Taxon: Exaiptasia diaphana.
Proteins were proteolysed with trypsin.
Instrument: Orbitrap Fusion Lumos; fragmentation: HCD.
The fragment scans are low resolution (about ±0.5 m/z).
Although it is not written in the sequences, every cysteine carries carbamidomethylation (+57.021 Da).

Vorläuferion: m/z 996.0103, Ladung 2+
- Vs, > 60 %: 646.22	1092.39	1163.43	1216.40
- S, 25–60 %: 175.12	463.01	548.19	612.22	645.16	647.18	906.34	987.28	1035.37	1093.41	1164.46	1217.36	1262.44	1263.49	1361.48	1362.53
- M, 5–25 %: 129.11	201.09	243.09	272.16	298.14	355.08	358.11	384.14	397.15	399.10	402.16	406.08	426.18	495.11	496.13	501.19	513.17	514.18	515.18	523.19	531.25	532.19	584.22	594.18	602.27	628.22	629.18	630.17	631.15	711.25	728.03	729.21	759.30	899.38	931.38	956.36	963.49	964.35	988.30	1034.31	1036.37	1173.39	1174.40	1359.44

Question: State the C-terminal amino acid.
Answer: R, that is, arginine.

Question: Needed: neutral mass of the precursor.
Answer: The neutral mass is 1990.006 Da, from (m/z − 1.00728) × 2.

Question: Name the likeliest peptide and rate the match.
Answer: EVSGASVVVAGEFLPGSTER (confidence 99%)

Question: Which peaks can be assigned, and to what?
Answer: 175.12 = y1, 646.22 = y6, 759.30 = y7, 906.34 = y8, 1035.37 = y9, 1092.39 = y10, 1163.43 = y11, 1262.44 = y12, 1361.48 = y13, 931.38 = y19 2+, 531.25 = b6, 630.17 = b7, 729.21 = b8, 899.38 = b10, 956.36 = b11, 628.22 = y6-H2O, 629.18 = y6-NH3, 355.08 = b4-H2O, 513.17 = b6-H2O, 612.22 = b7-H2O, 711.25 = b8-H2O, 201.09 = a2, 602.27 = a7, 647.18 = y6 isotope, 1036.37 = y9 isotope, 1093.41 = y10 isotope, 1164.46 = y11 isotope, 1263.49 = y12 isotope, 1362.53 = y13 isotope